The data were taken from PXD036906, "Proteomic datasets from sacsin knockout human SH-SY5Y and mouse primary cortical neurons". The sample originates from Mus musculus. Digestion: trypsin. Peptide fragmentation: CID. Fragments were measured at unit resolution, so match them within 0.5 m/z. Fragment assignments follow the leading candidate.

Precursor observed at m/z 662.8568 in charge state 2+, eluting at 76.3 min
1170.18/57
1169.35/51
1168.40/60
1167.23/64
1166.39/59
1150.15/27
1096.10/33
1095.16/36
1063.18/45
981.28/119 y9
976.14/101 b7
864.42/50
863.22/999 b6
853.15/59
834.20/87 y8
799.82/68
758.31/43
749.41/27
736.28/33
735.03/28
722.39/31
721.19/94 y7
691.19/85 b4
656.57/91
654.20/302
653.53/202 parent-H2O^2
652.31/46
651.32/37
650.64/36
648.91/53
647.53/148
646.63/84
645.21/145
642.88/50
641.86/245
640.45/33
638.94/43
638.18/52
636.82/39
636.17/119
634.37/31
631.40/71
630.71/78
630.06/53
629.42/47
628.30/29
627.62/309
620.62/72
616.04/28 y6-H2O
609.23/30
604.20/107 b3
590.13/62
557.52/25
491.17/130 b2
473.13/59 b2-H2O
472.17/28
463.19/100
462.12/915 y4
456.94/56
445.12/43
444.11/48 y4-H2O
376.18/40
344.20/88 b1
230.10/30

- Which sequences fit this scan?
  (tmt)-NFLSGDLSSR [near certain, 99%]

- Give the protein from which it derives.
  Protein FAM184B (Fam184b, Q0KK56), residues 868 to 877.

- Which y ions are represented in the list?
  y4, y7, y8 and y9.

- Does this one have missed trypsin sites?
  No site was missed.